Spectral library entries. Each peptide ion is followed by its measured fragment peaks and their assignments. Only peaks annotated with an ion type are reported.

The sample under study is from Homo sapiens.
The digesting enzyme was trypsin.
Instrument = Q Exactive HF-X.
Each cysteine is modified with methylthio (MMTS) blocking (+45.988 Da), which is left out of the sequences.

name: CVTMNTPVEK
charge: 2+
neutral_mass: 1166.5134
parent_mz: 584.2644
mzs: [130.0860, 221.0780, 249.0720, 472.2780, 573.3250, 687.3690, 818.4030, 919.4590]
intensities: [8.5, 100.0, 29.3, 29.4, 12.3, 26.5, 14.5, 58.6]
ann: ["y1-NH3", "a2", "b2", "y4", "y5", "y6", "y7", "y8"]
Certainty: 99%

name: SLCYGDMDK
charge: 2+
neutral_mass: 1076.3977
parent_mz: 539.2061
mzs: [129.1020, 136.0760, 147.1130, 173.1280, 201.1230, 262.1430, 393.1770, 565.2250, 728.2860, 877.2800]
intensities: [5.9, 5.0, 5.7, 100.0, 24.6, 9.0, 8.2, 13.4, 12.6, 25.9]
ann: ["y1-H2O", "Y immonium", "y1", "a2", "b2", "y2", "y3", "y5", "y6", "y7"]
Certainty: 99%

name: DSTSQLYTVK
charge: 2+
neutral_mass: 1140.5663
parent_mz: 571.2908
mzs: [129.1020, 130.0870, 136.0750, 147.1130, 286.1050, 347.2270, 510.2920, 623.3770, 838.4660, 939.5180]
intensities: [100.0, 63.7, 67.9, 91.9, 41.9, 64.2, 59.3, 69.5, 99.7, 64.9]
ann: ["y1-H2O", "y1-NH3", "Y immonium", "y1", "b3-H2O", "y3", "y4", "y5", "y7", "y8"]
Certainty: 99%